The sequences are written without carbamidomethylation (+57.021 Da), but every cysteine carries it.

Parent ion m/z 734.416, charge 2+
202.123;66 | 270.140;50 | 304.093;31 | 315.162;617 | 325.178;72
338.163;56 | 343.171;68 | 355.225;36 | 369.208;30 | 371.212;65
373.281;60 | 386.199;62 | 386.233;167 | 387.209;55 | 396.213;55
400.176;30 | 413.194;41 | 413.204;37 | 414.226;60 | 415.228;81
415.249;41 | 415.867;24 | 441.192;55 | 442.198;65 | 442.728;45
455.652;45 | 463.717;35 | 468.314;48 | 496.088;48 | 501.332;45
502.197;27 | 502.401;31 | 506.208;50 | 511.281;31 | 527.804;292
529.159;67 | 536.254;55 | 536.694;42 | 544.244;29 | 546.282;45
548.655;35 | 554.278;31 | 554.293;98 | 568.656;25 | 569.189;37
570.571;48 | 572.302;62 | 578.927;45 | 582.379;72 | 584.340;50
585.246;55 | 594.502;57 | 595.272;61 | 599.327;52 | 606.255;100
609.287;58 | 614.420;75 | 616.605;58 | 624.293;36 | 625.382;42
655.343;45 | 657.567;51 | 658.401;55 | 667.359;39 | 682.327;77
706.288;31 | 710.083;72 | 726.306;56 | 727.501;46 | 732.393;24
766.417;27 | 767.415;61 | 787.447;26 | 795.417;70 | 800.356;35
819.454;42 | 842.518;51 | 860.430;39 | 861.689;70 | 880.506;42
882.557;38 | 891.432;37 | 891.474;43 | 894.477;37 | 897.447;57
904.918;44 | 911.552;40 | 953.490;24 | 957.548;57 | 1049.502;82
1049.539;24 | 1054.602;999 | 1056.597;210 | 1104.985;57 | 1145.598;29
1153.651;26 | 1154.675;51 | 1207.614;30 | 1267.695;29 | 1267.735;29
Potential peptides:
  SLNVPDDILQLLK: 99%
Elemental formula: C66H114N16O21
Explained intensity: 41%
Cleavages seen: 9 of 12
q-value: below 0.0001
Neutral mass: 1466.817 Da
Termini: one end was not made by the enzyme
Fragment ions: {"1054.602": "y9", "315.162": "b3", "527.804": "y9 2+", "386.233": "a4", "614.420": "y5", "373.281": "y3", "414.226": "b4", "609.287": "b6-NH3", "957.548": "y8", "396.213": "b4-H2O", "441.192": "int(PDDI)", "842.518": "y7", "468.314": "int(ILQL)", "727.501": "y6", "501.332": "y4", "511.281": "b5", "554.278": "int(PDDIL)", "1267.735": "y11", "1153.651": "y10"}

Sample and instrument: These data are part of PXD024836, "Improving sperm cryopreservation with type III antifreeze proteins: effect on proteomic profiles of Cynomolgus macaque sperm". Proteins were cut into peptides with trypsin. These spectra were measured on timsTOF Pro.